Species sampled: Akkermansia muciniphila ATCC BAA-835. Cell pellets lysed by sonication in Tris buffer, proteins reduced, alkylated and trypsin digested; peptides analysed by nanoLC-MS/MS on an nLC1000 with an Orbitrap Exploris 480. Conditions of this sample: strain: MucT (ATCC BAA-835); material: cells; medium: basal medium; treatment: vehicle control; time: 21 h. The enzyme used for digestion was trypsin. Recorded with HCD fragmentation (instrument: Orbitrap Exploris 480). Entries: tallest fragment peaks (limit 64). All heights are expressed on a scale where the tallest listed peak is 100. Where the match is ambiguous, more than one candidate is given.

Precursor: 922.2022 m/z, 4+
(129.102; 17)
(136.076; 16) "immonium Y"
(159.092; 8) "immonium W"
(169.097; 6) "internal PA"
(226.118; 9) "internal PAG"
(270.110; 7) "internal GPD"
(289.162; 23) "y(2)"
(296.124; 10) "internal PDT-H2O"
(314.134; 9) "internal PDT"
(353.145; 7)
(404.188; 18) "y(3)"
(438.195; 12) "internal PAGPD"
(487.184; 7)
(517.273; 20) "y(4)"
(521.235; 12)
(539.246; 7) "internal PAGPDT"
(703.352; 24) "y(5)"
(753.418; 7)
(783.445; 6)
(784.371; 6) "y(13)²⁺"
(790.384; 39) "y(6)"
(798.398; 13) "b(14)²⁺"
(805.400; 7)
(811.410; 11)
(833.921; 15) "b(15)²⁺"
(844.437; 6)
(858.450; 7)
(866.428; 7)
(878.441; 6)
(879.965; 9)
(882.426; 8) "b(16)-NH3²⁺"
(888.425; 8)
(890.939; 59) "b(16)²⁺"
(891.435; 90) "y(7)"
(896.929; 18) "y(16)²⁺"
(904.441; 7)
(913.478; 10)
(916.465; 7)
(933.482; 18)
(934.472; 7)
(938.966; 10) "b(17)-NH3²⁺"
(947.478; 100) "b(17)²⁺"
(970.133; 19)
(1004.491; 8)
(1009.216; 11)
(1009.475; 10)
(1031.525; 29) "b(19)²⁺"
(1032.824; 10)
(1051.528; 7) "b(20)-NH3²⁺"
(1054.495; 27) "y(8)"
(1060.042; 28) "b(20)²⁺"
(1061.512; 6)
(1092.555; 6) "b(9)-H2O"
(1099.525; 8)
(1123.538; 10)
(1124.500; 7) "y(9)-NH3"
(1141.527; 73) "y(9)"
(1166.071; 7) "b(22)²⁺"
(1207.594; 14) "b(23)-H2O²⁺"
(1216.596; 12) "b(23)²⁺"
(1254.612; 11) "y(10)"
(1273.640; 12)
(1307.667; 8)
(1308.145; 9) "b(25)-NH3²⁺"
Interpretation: [Delta:H(2)C(2)]-CKNDKRPEILGAEDANLPAGPDTISYTSWLDNR 30%
Neutral mass: 3684.780 Da